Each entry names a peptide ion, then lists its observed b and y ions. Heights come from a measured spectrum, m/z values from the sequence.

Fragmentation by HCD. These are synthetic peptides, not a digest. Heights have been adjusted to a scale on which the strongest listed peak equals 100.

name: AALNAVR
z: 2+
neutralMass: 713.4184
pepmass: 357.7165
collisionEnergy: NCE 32
ms2:
  - x: 143.081
    int: 34
    label: "b2"
  - x: 175.119
    int: 24
    label: "y1"
  - x: 230.137
    int: 2
    label: "y4 2+"
  - x: 256.166
    int: 6
    label: "b3"
  - x: 274.187
    int: 9
    label: "y2"
  - x: 286.679
    int: 11
    label: "y5 2+"
  - x: 345.224
    int: 30
    label: "y3"
  - x: 370.208
    int: 2
    label: "b4"
  - x: 441.246
    int: 2
    label: "b5"
  - x: 459.267
    int: 100
    label: "y4"
  - x: 540.314
    int: 1
    label: "b6"
  - x: 572.352
    int: 78
    label: "y5"
  - x: 643.389
    int: 17
    label: "y6"

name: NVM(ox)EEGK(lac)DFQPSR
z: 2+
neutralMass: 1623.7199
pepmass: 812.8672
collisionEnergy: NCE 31
ms2:
  - x: 175.119
    int: 58
    label: "y1"
  - x: 214.119
    int: 21
    label: "b2"
  - x: 262.151
    int: 28
    label: "y2"
  - x: 359.204
    int: 100
    label: "y3"
  - x: 361.154
    int: 25
    label: "b3"
  - x: 487.262
    int: 25
    label: "y4"
  - x: 619.239
    int: 5
    label: "b5"
  - x: 633.769
    int: 1
    label: "b10 2+"
  - x: 634.331
    int: 33
    label: "y5"
  - x: 676.261
    int: 3
    label: "b6"
  - x: 706.312
    int: 18
    label: "y11 2+"
  - x: 749.358
    int: 28
    label: "y6"
  - x: 876.377
    int: 5
    label: "b7"
  - x: 949.474
    int: 5
    label: "y7"
  - x: 1006.495
    int: 32
    label: "y8"
  - x: 1135.538
    int: 26
    label: "y9"
  - x: 1264.580
    int: 32
    label: "y10"
  - x: 1411.616
    int: 4
    label: "y11"

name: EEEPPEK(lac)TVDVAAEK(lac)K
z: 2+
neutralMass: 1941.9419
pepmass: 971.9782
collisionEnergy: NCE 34
ms2:
  - x: 147.113
    int: 11
    label: "y1"
  - x: 259.092
    int: 9
    label: "b2"
  - x: 347.229
    int: 35
    label: "y2"
  - x: 476.271
    int: 4
    label: "y3"
  - x: 547.309
    int: 11
    label: "y4"
  - x: 618.346
    int: 14
    label: "y5"
  - x: 717.414
    int: 11
    label: "y6"
  - x: 729.888
    int: 11
    label: "y12 2+"
  - x: 778.414
    int: 100
    label: "y13 2+"
  - x: 832.441
    int: 10
    label: "y7"
  - x: 931.509
    int: 12
    label: "y8"
  - x: 1032.557
    int: 20
    label: "y9"
  - x: 1232.673
    int: 7
    label: "y10"
  - x: 1458.769
    int: 15
    label: "y12"
  - x: 1555.821
    int: 9
    label: "y13"

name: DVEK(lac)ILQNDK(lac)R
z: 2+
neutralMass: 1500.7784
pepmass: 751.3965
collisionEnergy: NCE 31
ms2:
  - x: 175.119
    int: 97
    label: "y1"
  - x: 215.103
    int: 44
    label: "b2"
  - x: 329.176
    int: 6
    label: "b5 2+"
  - x: 344.145
    int: 26
    label: "b3"
  - x: 366.685
    int: 3
    label: "y5 2+"
  - x: 375.235
    int: 84
    label: "y2"
  - x: 423.227
    int: 6
    label: "y6 2+"
  - x: 490.262
    int: 12
    label: "y3"
  - x: 544.261
    int: 51
    label: "b4"
  - x: 564.283
    int: 2
    label: "b9 2+"
  - x: 579.828
    int: 2
    label: "y8 2+"
  - x: 644.349
    int: 1
    label: "y9 2+"
  - x: 657.345
    int: 17
    label: "b5"
  - x: 732.363
    int: 80
    label: "y5"
  - x: 770.429
    int: 2
    label: "b6"
  - x: 845.448
    int: 100
    label: "y6"
  - x: 958.532
    int: 43
    label: "y7"

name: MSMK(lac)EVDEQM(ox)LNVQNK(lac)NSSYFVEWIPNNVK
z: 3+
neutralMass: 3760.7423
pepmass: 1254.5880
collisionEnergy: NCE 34
ms2:
  - x: 147.113
    int: 4
    label: "y1"
  - x: 360.224
    int: 6
    label: "y3"
  - x: 474.267
    int: 4
    label: "y4"
  - x: 550.236
    int: 6
    label: "b4"
  - x: 571.320
    int: 100
    label: "y5"
  - x: 679.279
    int: 4
    label: "b5"
  - x: 684.404
    int: 16
    label: "y6"
  - x: 778.347
    int: 5
    label: "b6"
  - x: 870.483
    int: 7
    label: "y7"
  - x: 893.374
    int: 5
    label: "b7"
  - x: 999.526
    int: 9
    label: "y8"
  - x: 1022.417
    int: 2
    label: "b8"
  - x: 1098.594
    int: 4
    label: "y9"
  - x: 1150.475
    int: 2
    label: "b9"
  - x: 1245.663
    int: 7
    label: "y10"
  - x: 1382.119
    int: 2
    label: "b22 2+"
  - x: 1408.726
    int: 3
    label: "y11"
  - x: 1410.595
    int: 2
    label: "b11"
  - x: 1446.641
    int: 1
    label: "b23 2+"
  - x: 1524.638
    int: 2
    label: "b12"
  - x: 1582.790
    int: 2
    label: "y13"
  - x: 1696.833
    int: 2
    label: "y14"

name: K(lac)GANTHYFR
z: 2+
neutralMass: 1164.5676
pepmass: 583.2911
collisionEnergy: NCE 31
ms2:
  - x: 175.119
    int: 63
    label: "y1"
  - x: 258.145
    int: 35
    label: "b2"
  - x: 311.658
    int: 2
    label: "y4 2+"
  - x: 322.187
    int: 52
    label: "y2"
  - x: 329.182
    int: 59
    label: "b3"
  - x: 362.182
    int: 4
    label: "y5 2+"
  - x: 419.204
    int: 15
    label: "y6 2+"
  - x: 443.225
    int: 16
    label: "b4"
  - x: 454.722
    int: 23
    label: "y7 2+"
  - x: 483.233
    int: 40
    label: "y8 2+"
  - x: 485.251
    int: 67
    label: "y3"
  - x: 496.235
    int: 1
    label: "b8 2+"
  - x: 544.273
    int: 15
    label: "b5"
  - x: 622.310
    int: 61
    label: "y4"
  - x: 681.331
    int: 9
    label: "b6"
  - x: 723.357
    int: 50
    label: "y5"
  - x: 837.400
    int: 41
    label: "y6"
  - x: 844.395
    int: 10
    label: "b7"
  - x: 908.437
    int: 43
    label: "y7"
  - x: 965.459
    int: 100
    label: "y8"
  - x: 991.463
    int: 10
    label: "b8"

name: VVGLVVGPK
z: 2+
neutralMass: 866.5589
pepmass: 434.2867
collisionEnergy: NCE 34
ms2:
  - x: 147.113
    int: 66
    label: "y1"
  - x: 199.144
    int: 22
    label: "b2"
  - x: 244.166
    int: 54
    label: "y2"
  - x: 256.166
    int: 11
    label: "b3"
  - x: 301.187
    int: 62
    label: "y3"
  - x: 369.250
    int: 5
    label: "b4"
  - x: 400.255
    int: 47
    label: "y4"
  - x: 499.324
    int: 13
    label: "y5"
  - x: 612.408
    int: 11
    label: "y6"
  - x: 669.429
    int: 100
    label: "y7"
  - x: 768.498
    int: 23
    label: "y8"

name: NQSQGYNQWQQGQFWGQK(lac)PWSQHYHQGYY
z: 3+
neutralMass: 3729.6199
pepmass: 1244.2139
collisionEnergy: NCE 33
ms2:
  - x: 243.109
    int: 100
    label: "b2"
  - x: 330.141
    int: 21
    label: "b3"
  - x: 458.199
    int: 4
    label: "b4"
  - x: 515.221
    int: 6
    label: "b5"
  - x: 530.225
    int: 7
    label: "y4"
  - x: 667.283
    int: 42
    label: "y5"
  - x: 678.284
    int: 8
    label: "b6"
  - x: 733.318
    int: 20
    label: "y11 2+"
  - x: 792.327
    int: 5
    label: "b7"
  - x: 830.347
    int: 21
    label: "y6"
  - x: 833.376
    int: 11
    label: "y12 2+"
  - x: 920.386
    int: 10
    label: "b8"
  - x: 925.916
    int: 8
    label: "y14 2+"
  - x: 967.406
    int: 35
    label: "y7"
  - x: 1092.490
    int: 5
    label: "y16 2+"
  - x: 1095.464
    int: 9
    label: "y8"
  - x: 1182.496
    int: 35
    label: "y9"
  - x: 1368.576
    int: 11
    label: "y10"
  - x: 1465.628
    int: 86
    label: "y11"
  - x: 1665.745
    int: 11
    label: "y12"

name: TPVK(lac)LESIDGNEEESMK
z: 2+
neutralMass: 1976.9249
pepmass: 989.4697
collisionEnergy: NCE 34
ms2:
  - x: 147.113
    int: 25
    label: "y1"
  - x: 199.108
    int: 55
    label: "b2"
  - x: 278.153
    int: 14
    label: "y2"
  - x: 298.176
    int: 39
    label: "b3"
  - x: 365.185
    int: 40
    label: "y3"
  - x: 494.228
    int: 38
    label: "y4"
  - x: 498.292
    int: 100
    label: "b4"
  - x: 611.376
    int: 34
    label: "b5"
  - x: 623.271
    int: 31
    label: "y5"
  - x: 740.419
    int: 13
    label: "b6"
  - x: 752.313
    int: 21
    label: "y6"
  - x: 827.451
    int: 9
    label: "b7"
  - x: 923.378
    int: 99
    label: "y8"
  - x: 1038.404
    int: 84
    label: "y9"
  - x: 1151.489
    int: 30
    label: "y10"
  - x: 1238.521
    int: 80
    label: "y11"
  - x: 1367.563
    int: 92
    label: "y12"
  - x: 1480.647
    int: 65
    label: "y13"
  - x: 1680.763
    int: 32
    label: "y14"

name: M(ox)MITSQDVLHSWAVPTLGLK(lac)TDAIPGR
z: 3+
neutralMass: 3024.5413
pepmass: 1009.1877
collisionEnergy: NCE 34
ms2:
  - x: 175.119
    int: 33
    label: "y1"
  - x: 279.083
    int: 32
    label: "b2"
  - x: 329.193
    int: 100
    label: "y3"
  - x: 392.167
    int: 47
    label: "b3"
  - x: 442.277
    int: 10
    label: "y4"
  - x: 493.215
    int: 6
    label: "b4"
  - x: 513.314
    int: 40
    label: "y5"
  - x: 628.341
    int: 15
    label: "y6"
  - x: 705.901
    int: 9
    label: "y13 2+"
  - x: 729.389
    int: 36
    label: "y7"
  - x: 758.850
    int: 7
    label: "b13 2+"
  - x: 929.505
    int: 24
    label: "y8"
  - x: 1042.589
    int: 8
    label: "y9"
  - x: 1099.611
    int: 51
    label: "y10"
  - x: 1172.544
    int: 4
    label: "b10"
  - x: 1212.695
    int: 14
    label: "y11"
  - x: 1259.576
    int: 5
    label: "b11"
  - x: 1313.742
    int: 4
    label: "y12"
  - x: 1317.698
    int: 4
    label: "y24 2+"
  - x: 1410.795
    int: 96
    label: "y13"
  - x: 1509.864
    int: 8
    label: "y14"
  - x: 1516.692
    int: 7
    label: "b13"
  - x: 1580.901
    int: 8
    label: "y15"
  - x: 1615.761
    int: 11
    label: "b14"
  - x: 1766.980
    int: 4
    label: "y16"
  - x: 1854.012
    int: 5
    label: "y17"

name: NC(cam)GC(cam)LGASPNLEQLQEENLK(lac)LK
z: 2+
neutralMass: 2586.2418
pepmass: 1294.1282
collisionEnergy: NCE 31
ms2:
  - x: 147.113
    int: 78
    label: "y1"
  - x: 260.197
    int: 100
    label: "y2"
  - x: 275.081
    int: 17
    label: "b2"
  - x: 332.102
    int: 83
    label: "b3"
  - x: 460.313
    int: 66
    label: "y3"
  - x: 573.397
    int: 87
    label: "y4"
  - x: 605.217
    int: 13
    label: "b5"
  - x: 687.440
    int: 60
    label: "y5"
  - x: 816.483
    int: 49
    label: "y6"
  - x: 820.308
    int: 12
    label: "b8"
  - x: 884.478
    int: 39
    label: "y14 2+"
  - x: 945.525
    int: 44
    label: "y7"
  - x: 1031.403
    int: 11
    label: "b10"
  - x: 1073.584
    int: 79
    label: "y8"
  - x: 1144.487
    int: 29
    label: "b11"
  - x: 1186.668
    int: 37
    label: "y9"
  - x: 1314.726
    int: 9
    label: "y10"
  - x: 1767.949
    int: 52
    label: "y14"
  - x: 1854.981
    int: 77
    label: "y15"
  - x: 1983.039
    int: 19
    label: "y17"

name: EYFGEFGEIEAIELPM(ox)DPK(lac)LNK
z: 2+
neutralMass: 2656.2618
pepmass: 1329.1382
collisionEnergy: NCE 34
ms2:
  - x: 147.113
    int: 6
    label: "y1"
  - x: 261.156
    int: 9
    label: "y2"
  - x: 293.113
    int: 7
    label: "b2"
  - x: 374.240
    int: 15
    label: "y3"
  - x: 626.246
    int: 8
    label: "b5"
  - x: 671.409
    int: 100
    label: "y5"
  - x: 959.378
    int: 7
    label: "b8"
  - x: 1030.524
    int: 34
    label: "y8"
  - x: 1143.608
    int: 9
    label: "y9"
  - x: 1272.650
    int: 13
    label: "y10"
  - x: 1456.772
    int: 7
    label: "y12"
  - x: 1585.814
    int: 6
    label: "y13"

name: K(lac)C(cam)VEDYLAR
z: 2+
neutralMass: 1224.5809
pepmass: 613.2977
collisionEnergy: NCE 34
ms2:
  - x: 175.119
    int: 41
    label: "y1"
  - x: 246.156
    int: 12
    label: "y2"
  - x: 359.240
    int: 5
    label: "y3"
  - x: 522.303
    int: 40
    label: "y4"
  - x: 637.330
    int: 24
    label: "y5"
  - x: 766.373
    int: 57
    label: "y6"
  - x: 865.441
    int: 100
    label: "y7"

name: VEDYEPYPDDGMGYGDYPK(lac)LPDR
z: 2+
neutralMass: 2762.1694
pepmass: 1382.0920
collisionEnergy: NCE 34
ms2:
  - x: 175.119
    int: 47
    label: "y1"
  - x: 229.118
    int: 21
    label: "b2"
  - x: 344.145
    int: 57
    label: "b3"
  - x: 387.199
    int: 87
    label: "y3"
  - x: 500.283
    int: 24
    label: "y4"
  - x: 507.209
    int: 9
    label: "b4"
  - x: 636.251
    int: 8
    label: "b5"
  - x: 733.304
    int: 6
    label: "b6"
  - x: 797.452
    int: 83
    label: "y6"
  - x: 934.412
    int: 11
    label: "y16 2+"
  - x: 960.515
    int: 100
    label: "y7"
  - x: 1132.563
    int: 43
    label: "y9"
  - x: 1295.627
    int: 14
    label: "y10"
  - x: 1352.648
    int: 28
    label: "y11"
  - x: 1483.689
    int: 10
    label: "y12"
  - x: 1540.710
    int: 31
    label: "y13"
  - x: 1655.737
    int: 10
    label: "y14"
  - x: 1867.817
    int: 41
    label: "y16"